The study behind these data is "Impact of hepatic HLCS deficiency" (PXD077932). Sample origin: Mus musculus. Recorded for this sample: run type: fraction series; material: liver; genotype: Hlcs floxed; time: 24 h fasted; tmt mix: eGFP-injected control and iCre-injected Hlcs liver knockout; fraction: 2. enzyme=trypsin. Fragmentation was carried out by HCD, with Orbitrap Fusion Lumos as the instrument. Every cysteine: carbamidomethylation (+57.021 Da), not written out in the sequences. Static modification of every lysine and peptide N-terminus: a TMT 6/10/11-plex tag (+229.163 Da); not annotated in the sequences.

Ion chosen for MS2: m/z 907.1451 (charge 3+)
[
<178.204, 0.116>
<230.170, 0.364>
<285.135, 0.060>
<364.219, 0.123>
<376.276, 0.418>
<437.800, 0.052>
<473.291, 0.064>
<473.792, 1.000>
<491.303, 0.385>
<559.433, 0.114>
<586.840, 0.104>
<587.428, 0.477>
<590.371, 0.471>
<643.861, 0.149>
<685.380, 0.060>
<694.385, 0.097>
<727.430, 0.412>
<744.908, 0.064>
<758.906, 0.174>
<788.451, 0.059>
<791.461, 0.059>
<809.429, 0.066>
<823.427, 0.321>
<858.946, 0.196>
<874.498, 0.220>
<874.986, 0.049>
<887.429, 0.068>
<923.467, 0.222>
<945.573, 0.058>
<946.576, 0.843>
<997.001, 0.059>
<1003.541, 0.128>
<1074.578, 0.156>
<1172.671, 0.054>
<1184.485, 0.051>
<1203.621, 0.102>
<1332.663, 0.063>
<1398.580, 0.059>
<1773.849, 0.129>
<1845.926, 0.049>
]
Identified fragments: 230.170 is tag ion; 285.135 is int(FH); 364.219 is y4^2+; 376.276 is y1; 473.291 is y2-18; 473.792 is b4^2+; 491.303 is y2; 559.433 is a1; 586.840 is b6^2+; 587.428 is b1; 590.371 is y3; 643.861 is b7^2+; 685.380 is b8-18^2+; 694.385 is b8^2+; 727.430 is y4; 758.906 is b9^2+; 823.427 is b10^2+; 858.946 is b11^2+; 874.498 is y5; 887.429 is y13^2+; 923.467 is b12^2+; 946.576 is b4; 997.001 is b13^2+; 1003.541 is y6; 1074.578 is y7; 1172.671 is b6; 1203.621 is y8; 1332.663 is y9; 1773.849 is y13; 1845.926 is b12
Best match: KPFDPENTEEAEFHVDK
Certainty: secure
Modified residues: only the fixed ones
Mass error: +0.9 ppm
Species: Mus musculus
Residues whose order the peaks leave open: P2-D4, P5-E6